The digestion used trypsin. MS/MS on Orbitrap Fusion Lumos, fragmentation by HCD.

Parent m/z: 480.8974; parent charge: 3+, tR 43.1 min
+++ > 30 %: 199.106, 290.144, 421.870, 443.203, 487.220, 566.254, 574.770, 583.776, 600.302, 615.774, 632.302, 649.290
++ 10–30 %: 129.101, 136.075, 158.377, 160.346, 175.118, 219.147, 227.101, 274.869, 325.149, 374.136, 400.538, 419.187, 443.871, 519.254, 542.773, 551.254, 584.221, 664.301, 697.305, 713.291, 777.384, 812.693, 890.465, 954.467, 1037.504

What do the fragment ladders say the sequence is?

The neutral mass calculated from the precursor m/z 480.8974 and charge 3+ is 1439.670 Da.

From the C-terminus, the y series, with water plus one proton (19.018) as its origin:
y1 175.118: +156.100 = R
y2 290.144: +115.026 = D
y3 419.187: +129.043 = E
y4 566.254: +147.067 = F
y5 713.291: +147.037 = M(+15.99)
y7 954.467: +241.176 = a mass that would fit K + L/I
The last y ion falls 486.21 short of MH+, which corresponds to an unread stretch

b ladder (N-terminus first), start = proton (1.007):
b(n) 487.220: +486.213 = an unread stretch
b(n) 600.302: +113.082 = L/I

Joining the ladders at b 600.302 and y 713.291: 128.09 = K

From these steps alone: [486.213]LKM(ox)FEDR. L = Leu or Ile.

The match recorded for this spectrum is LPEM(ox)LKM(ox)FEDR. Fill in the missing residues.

486.213: LPEM(ox), 486.215 by calculation
Total: 1439.679 Da calculated, 1439.670 Da from the precursor.

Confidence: 0.99
Fragment assignments:
y10-CH4SO++ 632.302
b5+ 600.302
y5-CH4SO+ 649.290
y4+ 566.254
y9-CH4SO++ 583.776
y9++ 615.774
y10+++ 443.203
y2+ 290.144
b4+ 487.220
y5+ 713.291
int. PEM(ox) 374.136
y8-CH4SO++ 519.254
y1+ 175.118
y6-CH4SO+ 777.384
y3+ 419.187
y10++ 664.301
y7-CH4SO+ 890.465
y7+ 954.467
y8++ 551.254
y8-CH4SO+ 1037.504